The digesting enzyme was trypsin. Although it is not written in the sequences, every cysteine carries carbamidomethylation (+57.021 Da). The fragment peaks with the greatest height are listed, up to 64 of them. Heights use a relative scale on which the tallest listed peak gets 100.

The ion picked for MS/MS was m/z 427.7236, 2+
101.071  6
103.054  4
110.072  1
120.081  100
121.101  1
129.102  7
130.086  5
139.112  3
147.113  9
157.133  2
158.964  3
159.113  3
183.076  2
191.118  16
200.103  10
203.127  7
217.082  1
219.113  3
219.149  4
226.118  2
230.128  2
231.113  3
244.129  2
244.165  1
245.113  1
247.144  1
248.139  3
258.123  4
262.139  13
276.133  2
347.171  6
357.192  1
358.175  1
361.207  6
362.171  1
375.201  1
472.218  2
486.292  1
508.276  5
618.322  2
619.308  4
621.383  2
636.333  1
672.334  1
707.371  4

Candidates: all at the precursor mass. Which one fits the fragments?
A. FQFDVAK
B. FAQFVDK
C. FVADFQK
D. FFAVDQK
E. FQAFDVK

B fits best. b and y ions that find a matching peak: 3 for A, 8 for B, 3 for C, 2 for D and 6 for E.

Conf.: 99%
Fragment assignments: [(147.11, "y1"), (262.14, "y2"), (361.21, "y3"), (508.28, "y4"), (636.33, "y5"), (707.37, "y6"), (219.11, "b2"), (347.17, "b3"), (129.10, "y1-H2O"), (130.09, "y1-NH3"), (244.13, "y2-H2O"), (245.11, "y2-NH3"), (618.32, "y5-H2O"), (619.31, "y5-NH3"), (191.12, "a2"), (200.10, "internal-AQ"), (219.15, "internal-FV-CO"), (247.14, "internal-FV"), (248.14, "internal-QF-CO"), (276.13, "internal-QF"), (362.17, "internal-FVD"), (375.20, "internal-QFV"), (101.07, "immonium Q"), (120.08, "immonium F")]